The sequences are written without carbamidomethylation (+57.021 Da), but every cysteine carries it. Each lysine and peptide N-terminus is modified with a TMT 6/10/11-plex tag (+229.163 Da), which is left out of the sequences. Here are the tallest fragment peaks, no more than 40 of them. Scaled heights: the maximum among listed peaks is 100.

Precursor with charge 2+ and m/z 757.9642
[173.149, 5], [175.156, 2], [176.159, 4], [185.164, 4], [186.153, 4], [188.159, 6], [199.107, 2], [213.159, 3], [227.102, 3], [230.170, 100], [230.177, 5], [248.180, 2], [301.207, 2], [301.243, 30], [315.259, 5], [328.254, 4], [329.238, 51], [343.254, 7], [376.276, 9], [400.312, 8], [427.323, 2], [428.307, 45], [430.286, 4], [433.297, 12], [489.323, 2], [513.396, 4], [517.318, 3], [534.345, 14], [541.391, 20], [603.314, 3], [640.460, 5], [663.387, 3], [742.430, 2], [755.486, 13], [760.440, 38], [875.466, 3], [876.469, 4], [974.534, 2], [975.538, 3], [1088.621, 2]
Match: VVIVDPETGK [very strong, 99%]
Chemical formula: C63[13C]8H121N13[15N]2O20; Calculated monoisotopic mass: 1513.9121 Da; Error: +1.1 ppm; Explained intensity: 86%; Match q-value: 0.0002; Protein match: Plectin (Plec, P30427); Location: 4281-4290; Protein's organism: Rattus norvegicus; Observed mass: 1513.914 Da; Order not shown by the fragments: none
Fragment ions:
185.164,internal VI-CO
199.107,internal PE-CO
213.159,internal VI
227.102,internal PE
230.170,tag ion
301.243,a_1+
329.238,b_1+
376.276,y_1+
400.312,a_2+
428.307,b_2+
433.297,y_2+
513.396,a_3+
517.318,y_3-NH3+
534.345,y_3+
541.391,b_3+
640.460,b_4+
663.387,y_4+
742.430,y_5-H2O+
755.486,b_5+
760.440,y_5+
875.466,y_6+
876.469,y_6+ iso1
974.534,y_7+

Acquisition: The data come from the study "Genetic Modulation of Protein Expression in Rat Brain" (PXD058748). Biological source: Rattus norvegicus. The sample: material: whole brain. enzyme=trypsin. Measured on Orbitrap Fusion (HCD).